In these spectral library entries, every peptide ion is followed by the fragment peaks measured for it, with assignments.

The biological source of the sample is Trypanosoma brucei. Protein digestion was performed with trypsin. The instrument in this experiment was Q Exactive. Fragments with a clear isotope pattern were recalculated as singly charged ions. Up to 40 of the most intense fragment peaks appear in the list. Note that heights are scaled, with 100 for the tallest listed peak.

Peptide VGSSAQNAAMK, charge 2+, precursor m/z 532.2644
101.072 23 imm(Q)
102.055 12
110.072 55
129.066 13
129.102 60 a_2+
130.087 37 y_1-NH3+
147.113 34 y_1+
157.097 60 b_2+
167.055 12
175.119 17
184.072 12
213.123 12
225.043 14
225.098 12
226.119 11 b_3-H2O+
228.098 16
239.095 31
244.130 13 b_3+
272.172 32
275.081 14
278.153 16 y_2+
349.194 16 y_3+
420.229 17 y_4+
503.257 52
534.273 33 y_5+
540.291 16
565.239 18
627.324 26
645.305 26 y_6-NH3+
662.327 45 y_6+
691.318 26
697.335 15
733.366 60 y_7+
783.409 12
820.395 49 y_8+
847.406 12
907.432 38 y_9+
946.439 18 y_10-H2O+
964.454 100 y_10+
998.545 13
Probability: 0.99

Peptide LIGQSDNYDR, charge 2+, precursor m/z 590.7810
102.056 12
104.054 6
129.103 12
136.076 7 imm(Y)
147.113 7
173.129 19
175.119 33 y_1+
183.113 9
189.088 8
199.181 41 a_2+
201.124 16
217.083 12
227.176 9 b_2+
258.145 20
259.093 7
275.172 6
312.156 8
404.263 15
512.296 9
567.252 10 y_4+
675.359 19
707.322 13
719.384 10
720.388 23
769.312 19 y_6+
774.430 9
808.369 35
831.420 11
848.430 9
849.430 39
921.456 12
954.393 66 y_8+
960.462 23
978.473 46
990.503 8
1047.509 26
1065.506 100
1067.493 7
1075.494 7
1160.574 9
Probability: 0.99

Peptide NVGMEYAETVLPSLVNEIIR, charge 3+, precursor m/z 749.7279
102.056 2 imm(E)
120.081 10
136.076 4 imm(Y)
141.102 2
147.113 2
168.512 1
169.098 2
172.955 2
175.119 6 y_1+
185.093 2 int(PS)
186.124 21 a_2+
201.124 3 int(TV)
214.119 11 b_2+
227.175 3 int(II)
264.174 2
274.101 2
280.166 1 int(LPS-H2O)
288.201 3 y_2+
297.120 4
298.175 1 int(LPS)
313.459 1
339.457 1
368.158 3
393.038 1
644.375 7 y_5+
655.801 2
681.246 2
743.440 12 y_6+
853.773 2
857.528 3
863.359 2
894.358 2 b_8+
943.556 10 y_8+
977.402 7 b_9-H2O+
995.413 2 b_9+
1040.612 100 y_9+
1153.683 7 y_10+
1192.029 2
1229.139 2
2109.046 2
Probability: 0.99

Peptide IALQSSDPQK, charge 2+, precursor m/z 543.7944
101.072 9 imm(Q)
102.056 5
110.072 22
115.087 6
120.081 16
129.103 35 y_1-H2O+
130.087 9 y_1-NH3+
131.118 12
136.076 11
147.113 17 y_1+
157.134 47 a_2+
175.119 17
185.129 65 b_2+
185.164 5
201.123 5
209.104 8
225.123 5
226.119 23 int(PQ)
233.165 7
242.150 20 int(LQ)
298.213 6 b_3+
315.203 9
337.189 5
355.126 5
372.225 97 y_3+
487.254 6 y_4+
574.285 12 y_5+
616.348 8
661.316 79 y_6+
771.364 19 y_7-H2O+
772.349 33 y_7-NH3+
789.374 29 y_7+
830.441 7
876.474 12
902.459 45 y_8+
947.516 7
973.497 30 y_9+
1068.539 15
1085.651 100
1302.616 6
Probability: 0.99

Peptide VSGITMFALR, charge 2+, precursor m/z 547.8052
101.071 14
102.055 11
110.072 12
120.081 64 imm(F)
129.103 28
130.065 11
133.086 25
136.076 23
143.118 21 int(GI-CO)
147.113 16
159.092 10
159.113 27 a_2+
171.113 17 int(GI)
173.129 44
175.119 51 y_1+
187.108 20 b_2+
201.124 16
210.026 15
226.119 28 b_3-H2O+
244.129 13 b_3+
244.165 17
270.109 17
288.203 42 y_2+
329.219 16
506.311 23 y_4+
532.271 10
534.337 13
573.337 13
611.424 58
637.351 27 y_5+
662.399 21
683.220 10
724.510 21
732.388 24
738.397 100 y_6+
896.560 35
908.504 65 y_8+
935.526 13
993.611 24
995.535 58 y_9+
Probability: 0.99